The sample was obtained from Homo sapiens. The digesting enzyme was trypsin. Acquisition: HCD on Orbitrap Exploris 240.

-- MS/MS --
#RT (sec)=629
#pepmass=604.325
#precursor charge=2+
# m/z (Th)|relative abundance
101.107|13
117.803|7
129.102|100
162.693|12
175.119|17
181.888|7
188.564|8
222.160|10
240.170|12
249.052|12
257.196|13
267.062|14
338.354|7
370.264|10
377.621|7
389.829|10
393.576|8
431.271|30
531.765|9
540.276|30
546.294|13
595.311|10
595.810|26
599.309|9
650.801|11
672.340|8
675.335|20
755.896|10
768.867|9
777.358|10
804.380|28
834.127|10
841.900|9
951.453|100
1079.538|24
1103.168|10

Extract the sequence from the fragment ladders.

The precursor has m/z 604.325 and charge 2+, which gives a neutral mass of 1206.635 Da.

From the C-terminus, the y series, with water plus one proton (19.018) as its origin:
y1 175.119: +156.101 = R
y3 431.271: +256.152 = a gap that fits K + Q (order open)
y4 546.294: +115.023 = D
y5 675.335: +129.041 = E
y6 804.380: +129.045 = E
y7 951.453: +147.073 = F
y8 1079.538: +128.085 = K
Last y ion to MH+: 128.10 = K

Reading, N- to C-terminus: KKFEED{256.152}R (unresolved stretches are given as masses).

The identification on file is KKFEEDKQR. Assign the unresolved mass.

- KQ: calculated 256.154, observed 256.152
Whole peptide: calculated 1206.636 Da, measured 1206.635.

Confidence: 99%
Fragment ions:
a1: 101.107
y1: 175.119
b2-NH3: 240.170
b2: 257.196
y3: 431.271
y8-NH3^2: 531.765
y8^2: 540.276
y4: 546.294
p-H2O^2: 595.311
p-NH3^2: 595.810
y5: 675.335
y6: 804.380
y7: 951.453
y8: 1079.538